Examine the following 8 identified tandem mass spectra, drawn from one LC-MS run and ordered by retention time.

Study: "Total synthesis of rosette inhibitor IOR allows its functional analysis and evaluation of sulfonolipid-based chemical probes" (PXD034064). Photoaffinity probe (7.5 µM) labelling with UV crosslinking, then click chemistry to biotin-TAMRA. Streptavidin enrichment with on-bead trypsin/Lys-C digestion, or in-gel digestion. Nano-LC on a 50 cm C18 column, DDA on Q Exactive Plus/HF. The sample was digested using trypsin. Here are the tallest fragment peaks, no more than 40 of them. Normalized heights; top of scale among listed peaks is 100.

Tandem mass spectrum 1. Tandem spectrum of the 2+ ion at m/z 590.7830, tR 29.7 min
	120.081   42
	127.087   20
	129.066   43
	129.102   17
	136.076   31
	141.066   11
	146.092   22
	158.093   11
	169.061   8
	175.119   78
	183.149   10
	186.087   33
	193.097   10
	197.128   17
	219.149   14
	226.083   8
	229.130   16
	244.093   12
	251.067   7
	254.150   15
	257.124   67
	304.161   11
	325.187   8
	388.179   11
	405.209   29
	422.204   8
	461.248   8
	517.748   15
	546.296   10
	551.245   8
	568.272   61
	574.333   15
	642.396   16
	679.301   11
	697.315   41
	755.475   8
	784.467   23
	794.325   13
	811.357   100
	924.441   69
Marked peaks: {"811.357": "y6", "175.119": "y1", "924.441": "y7", "257.124": "b3", "568.272": "y4", "129.066": "b2", "697.315": "y5", "186.087": "int. GQ", "136.076": "Y immonium", "405.209": "y3", "229.130": "a3", "517.748": "y8-H2O++", "794.325": "y6-NH3", "244.093": "int. NE", "304.161": "y2", "679.301": "y5-H2O", "388.179": "y3-NH3", "158.093": "y1-NH3", "551.245": "y4-NH3", "226.083": "int. NE-H2O"}
Rank 1: AGQLNEYTER
Estimated probability: 99%
Modifications: none
Calculated mass: 1179.5520 Da
Precursor neutral mass: 1179.551 Da

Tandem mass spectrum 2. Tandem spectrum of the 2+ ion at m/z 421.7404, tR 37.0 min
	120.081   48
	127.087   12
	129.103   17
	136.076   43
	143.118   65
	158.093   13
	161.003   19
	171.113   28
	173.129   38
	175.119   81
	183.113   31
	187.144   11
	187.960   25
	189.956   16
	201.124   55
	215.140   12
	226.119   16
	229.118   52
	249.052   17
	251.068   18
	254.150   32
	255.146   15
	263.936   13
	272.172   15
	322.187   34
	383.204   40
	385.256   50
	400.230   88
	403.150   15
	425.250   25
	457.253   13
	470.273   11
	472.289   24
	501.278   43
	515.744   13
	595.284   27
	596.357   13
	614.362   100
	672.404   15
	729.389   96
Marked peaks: {"614.362": "y5", "729.389": "y6", "400.230": "y3", "175.119": "y1", "201.124": "a2", "229.118": "b2", "501.278": "y4", "383.204": "y3-NH3", "226.119": "int. PQ", "158.093": "y1-NH3", "596.357": "y5-H2O", "215.140": "int. LT", "187.144": "int. LT-CO"}
Rank 1: IDLTPQR
Estimated probability: 99%
Modifications: none
Calculated mass: 841.4658 Da
Precursor neutral mass: 841.466 Da

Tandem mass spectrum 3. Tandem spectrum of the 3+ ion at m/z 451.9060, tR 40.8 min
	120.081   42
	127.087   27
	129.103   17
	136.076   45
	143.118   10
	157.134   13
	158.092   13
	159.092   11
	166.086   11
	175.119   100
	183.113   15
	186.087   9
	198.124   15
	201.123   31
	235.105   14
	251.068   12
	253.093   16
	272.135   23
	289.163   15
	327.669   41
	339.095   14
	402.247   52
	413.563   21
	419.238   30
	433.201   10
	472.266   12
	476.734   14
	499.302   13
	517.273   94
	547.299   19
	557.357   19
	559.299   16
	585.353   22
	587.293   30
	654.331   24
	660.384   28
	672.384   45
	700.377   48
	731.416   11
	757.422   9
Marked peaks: {"175.119": "y1", "517.273": "y4", "402.247": "y3", "700.377": "b6", "672.384": "a6", "120.081": "F immonium", "327.669": "y5++", "419.238": "int. PALH", "587.293": "b5", "654.331": "y5", "272.135": "y2-NH3", "413.563": "y10+++", "559.299": "a5", "253.093": "int. HD", "289.163": "y2", "476.734": "b8++", "235.105": "a2", "158.092": "y1-NH3", "472.266": "int. FRPA"}
Rank 1: DFRPALHDINR
Estimated probability: 99%
Modifications: none
Calculated mass: 1352.6949 Da
Precursor neutral mass: 1352.696 Da

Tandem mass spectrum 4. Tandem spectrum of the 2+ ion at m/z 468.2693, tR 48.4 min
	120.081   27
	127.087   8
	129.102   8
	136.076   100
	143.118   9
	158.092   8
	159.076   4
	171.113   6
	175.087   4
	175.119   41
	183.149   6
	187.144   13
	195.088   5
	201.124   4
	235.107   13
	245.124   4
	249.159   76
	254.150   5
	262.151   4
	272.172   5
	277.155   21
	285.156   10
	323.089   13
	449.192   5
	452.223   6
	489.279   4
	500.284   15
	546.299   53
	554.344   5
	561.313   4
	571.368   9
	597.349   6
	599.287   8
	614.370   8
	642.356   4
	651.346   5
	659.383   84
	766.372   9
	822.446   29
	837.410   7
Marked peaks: {"136.076": "Y immonium", "659.383": "y6", "249.159": "a2", "546.299": "y5", "175.119": "y1", "822.446": "y7", "277.155": "b2", "285.156": "int. IGN", "143.118": "int. IG-CO", "158.092": "y1-NH3", "171.113": "int. IG", "245.124": "y2-NH3", "642.356": "y6-NH3", "262.151": "y2", "489.279": "y4", "201.124": "int. LS"}
Rank 1: IYIGNLSR
Estimated probability: 99%
Modifications: none
Calculated mass: 934.5236 Da
Precursor neutral mass: 934.524 Da

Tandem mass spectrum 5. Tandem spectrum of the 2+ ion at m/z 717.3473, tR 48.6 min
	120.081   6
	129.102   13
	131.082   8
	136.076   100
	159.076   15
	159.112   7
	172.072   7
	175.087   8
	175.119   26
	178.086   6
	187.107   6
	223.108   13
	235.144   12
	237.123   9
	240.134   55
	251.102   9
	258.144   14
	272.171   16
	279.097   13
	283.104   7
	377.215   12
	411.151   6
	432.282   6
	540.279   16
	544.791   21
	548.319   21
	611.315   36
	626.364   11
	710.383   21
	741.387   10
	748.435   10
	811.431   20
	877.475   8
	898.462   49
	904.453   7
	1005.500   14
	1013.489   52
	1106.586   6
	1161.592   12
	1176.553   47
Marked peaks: {"136.076": "Y immonium", "240.134": "b3-H2O", "1013.489": "y9", "898.462": "y8", "1176.553": "y10", "611.315": "y5", "175.119": "y1", "710.383": "y6", "811.431": "y7", "540.279": "y4", "159.076": "b2", "258.144": "b3", "279.097": "int. YD", "377.215": "y3", "251.102": "int. YD-CO", "131.082": "a2", "159.112": "int. SV-CO", "187.107": "int. SV"}
Rank 1: ASVYDSTVAYTTR
Estimated probability: 99%
Modifications: none
Calculated mass: 1432.6834 Da
Precursor neutral mass: 1432.680 Da

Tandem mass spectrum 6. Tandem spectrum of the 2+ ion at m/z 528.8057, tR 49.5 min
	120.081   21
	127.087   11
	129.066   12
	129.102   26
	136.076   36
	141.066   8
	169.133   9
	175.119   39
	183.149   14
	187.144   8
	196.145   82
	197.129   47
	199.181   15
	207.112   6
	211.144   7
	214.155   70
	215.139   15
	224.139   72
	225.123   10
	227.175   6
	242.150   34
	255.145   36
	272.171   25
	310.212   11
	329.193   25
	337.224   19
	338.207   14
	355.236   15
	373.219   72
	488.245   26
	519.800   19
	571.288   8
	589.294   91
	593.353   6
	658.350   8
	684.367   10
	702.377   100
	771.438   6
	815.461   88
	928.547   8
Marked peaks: {"702.377": "y6", "589.294": "y5", "815.461": "y7", "224.139": "b2-H2O", "373.219": "y3", "214.155": "a2", "197.129": "int. LT-H2O", "175.119": "y1", "255.145": "y2-NH3", "242.150": "b2", "488.245": "y4", "272.171": "y2", "519.800": "precursor-H2O++", "337.224": "b3-H2O", "199.181": "int. LI-CO", "355.236": "b3", "215.139": "int. LT", "338.207": "b3-NH3", "225.123": "b2-NH3", "684.367": "y6-H2O", "571.288": "y5-H2O", "187.144": "int. LT-CO", "928.547": "y8", "227.175": "int. LI"}
Rank 1: QLILTDTPR
Estimated probability: 99%
Modifications: none
Calculated mass: 1055.5975 Da
Precursor neutral mass: 1055.597 Da

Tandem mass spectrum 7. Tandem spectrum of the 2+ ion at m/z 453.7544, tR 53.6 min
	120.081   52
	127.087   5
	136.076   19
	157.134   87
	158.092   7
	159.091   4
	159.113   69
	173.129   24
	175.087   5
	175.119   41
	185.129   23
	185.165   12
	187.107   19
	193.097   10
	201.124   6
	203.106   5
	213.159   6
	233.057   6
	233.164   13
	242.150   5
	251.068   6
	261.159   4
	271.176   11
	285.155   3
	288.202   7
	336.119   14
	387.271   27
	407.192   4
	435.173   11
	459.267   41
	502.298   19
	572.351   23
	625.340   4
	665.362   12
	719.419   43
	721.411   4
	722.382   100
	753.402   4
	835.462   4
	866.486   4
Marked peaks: {"722.382": "y6", "157.134": "a2", "175.119": "y1", "387.271": "y3", "185.129": "b2", "502.298": "y4", "136.076": "Y immonium", "336.119": "int. GYD", "185.165": "int. VL-CO", "665.362": "y5", "271.176": "y2-NH3", "158.092": "y1-NH3", "288.202": "y2", "213.159": "int. VL", "242.150": "b3", "835.462": "y7"}
Rank 1: ALGYDVLR
Estimated probability: 99%
Modifications: none
Calculated mass: 905.4971 Da
Precursor neutral mass: 905.494 Da

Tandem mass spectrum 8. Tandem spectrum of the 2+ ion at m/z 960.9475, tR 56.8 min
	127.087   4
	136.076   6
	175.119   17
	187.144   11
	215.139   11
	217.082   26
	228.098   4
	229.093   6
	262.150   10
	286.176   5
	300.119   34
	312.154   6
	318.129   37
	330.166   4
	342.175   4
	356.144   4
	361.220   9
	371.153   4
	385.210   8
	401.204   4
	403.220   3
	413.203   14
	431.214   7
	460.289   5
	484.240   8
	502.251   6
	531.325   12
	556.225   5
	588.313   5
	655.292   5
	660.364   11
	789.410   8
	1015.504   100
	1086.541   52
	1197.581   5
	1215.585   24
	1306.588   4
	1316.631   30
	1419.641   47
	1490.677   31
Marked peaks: {"1015.504": "y9", "1086.541": "y10", "1419.641": "y13", "318.129": "b3", "300.119": "b3-H2O", "1490.677": "y14", "1316.631": "y12", "217.082": "b2", "1215.585": "y11", "175.119": "y1", "413.203": "b4-H2O", "531.325": "y5", "187.144": "int. TL-CO", "660.364": "y6", "215.139": "int. TL", "262.150": "y2", "361.220": "y3", "484.240": "b5-H2O", "789.410": "y7", "431.214": "b4", "312.154": "int. DTL-H2O", "502.251": "b5", "556.225": "int. PEEEA", "286.176": "int. TLA", "655.292": "int. PEEEAV", "460.289": "y4", "1197.581": "y11-H2O", "356.144": "int. PEE", "401.204": "int. DTLA", "330.166": "int. DTL", "403.220": "a4"}
Rank 1: TDTLACTEAPEEEAVVSR
Estimated probability: 90%
Precursor neutral mass: 1919.880 Da